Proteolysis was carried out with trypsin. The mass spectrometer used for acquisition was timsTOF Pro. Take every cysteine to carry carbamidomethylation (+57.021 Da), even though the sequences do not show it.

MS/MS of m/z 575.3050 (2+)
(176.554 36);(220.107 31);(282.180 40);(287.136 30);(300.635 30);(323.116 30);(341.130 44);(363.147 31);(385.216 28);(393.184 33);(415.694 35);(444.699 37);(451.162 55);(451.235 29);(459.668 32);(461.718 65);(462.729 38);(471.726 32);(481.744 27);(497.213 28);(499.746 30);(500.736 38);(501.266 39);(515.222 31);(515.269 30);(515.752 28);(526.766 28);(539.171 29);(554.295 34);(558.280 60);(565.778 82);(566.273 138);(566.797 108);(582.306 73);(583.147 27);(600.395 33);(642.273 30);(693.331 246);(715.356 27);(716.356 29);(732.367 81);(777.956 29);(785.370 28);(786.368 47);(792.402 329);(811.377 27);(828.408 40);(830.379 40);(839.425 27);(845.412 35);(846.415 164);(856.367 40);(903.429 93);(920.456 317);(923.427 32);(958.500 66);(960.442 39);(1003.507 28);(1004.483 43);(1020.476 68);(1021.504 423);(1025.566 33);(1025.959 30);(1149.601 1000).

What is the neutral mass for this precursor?
In daltons, 1148.595, from (m/z − 1.00728) × 2.

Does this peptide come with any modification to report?
No.

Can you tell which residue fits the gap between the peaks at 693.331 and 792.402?
The residue matching the gap of 99.071 is valine (V), residue mass 99.068.

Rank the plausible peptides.
KTQVNEQFR (high, 99%)

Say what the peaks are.
b5-NH3	554.295
y5	693.331
y6	792.402
y7-NH3	903.429
y7	920.456
y8-NH3	1004.483
y8	1021.504
precursor	1149.601

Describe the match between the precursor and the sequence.
The m/z should be 575.3042 in theory, so the error is +1.4 ppm.

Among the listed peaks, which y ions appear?
y5, y6, y7 and y8.

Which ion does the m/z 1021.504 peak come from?
m/z 1021.504 is labelled y8, which refers to the last 8 residues (TQVNEQFR), charge 1+.